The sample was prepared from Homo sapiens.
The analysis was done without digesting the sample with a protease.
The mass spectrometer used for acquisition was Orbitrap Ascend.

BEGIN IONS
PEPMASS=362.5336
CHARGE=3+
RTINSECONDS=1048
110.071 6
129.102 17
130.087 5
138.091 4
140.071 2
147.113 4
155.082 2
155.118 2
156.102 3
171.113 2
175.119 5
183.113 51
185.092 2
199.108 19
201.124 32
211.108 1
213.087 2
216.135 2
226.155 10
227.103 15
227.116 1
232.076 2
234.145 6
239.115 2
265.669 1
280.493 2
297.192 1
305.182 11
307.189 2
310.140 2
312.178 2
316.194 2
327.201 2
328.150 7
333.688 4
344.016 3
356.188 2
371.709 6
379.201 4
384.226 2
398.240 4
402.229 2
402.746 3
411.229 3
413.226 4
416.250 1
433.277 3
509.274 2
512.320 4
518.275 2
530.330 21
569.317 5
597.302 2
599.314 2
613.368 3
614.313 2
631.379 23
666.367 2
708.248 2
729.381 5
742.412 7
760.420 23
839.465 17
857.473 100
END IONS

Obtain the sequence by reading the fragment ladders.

The precursor has m/z 362.5336 and charge 3+, which gives a neutral mass of 1084.579 Da.

y series read C-terminus first; origin at water plus a proton (19.018):
y1 147.113: +128.095 = K
y2 234.145: +87.032 = S
y3 305.182: +71.037 = A
y4 433.277: +128.095 = K
y5 530.330: +97.053 = P
y6 631.379: +101.049 = T
y7 760.420: +129.041 = E
y8 857.473: +97.053 = P
Delta mass, final y ion to intact peptide (MH+): 228.11 = possibly D + L/I, or E + V, or M + P

Together the steps give (228.11 Da)PETPKASK, with each open stretch written as its mass.

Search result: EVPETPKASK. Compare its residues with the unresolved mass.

- EV: calculated 228.111, observed 228.11
Peptide mass: 1084.576 Da (calculated).

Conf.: 99%
Interpreted peaks: 147.11 y1 | 234.15 y2 | 305.18 y3 | 433.28 y4 | 530.33 y5 | 265.67 y5++ | 631.38 y6 | 316.19 y6++ | 760.42 y7 | 857.47 y8 | 129.10 y1-H2O | 130.09 y1-NH3 | 216.14 y2-H2O | 416.25 y4-NH3 | 512.32 y5-H2O | 613.37 y6-H2O | 307.19 y6-H2O++ | 742.41 y7-H2O | 371.71 y7-H2O++ | 839.47 y8-H2O | 211.11 b2-H2O | 201.12 a2 | 171.11 TP-CO internal | 199.11 TP internal | 226.16 PK internal | 227.10 PE internal | 297.19 PKA internal | 310.14 PET-H2O internal | 327.20 TPK internal | 328.15 PET internal | 384.23 PKAS internal | 398.24 TPKA internal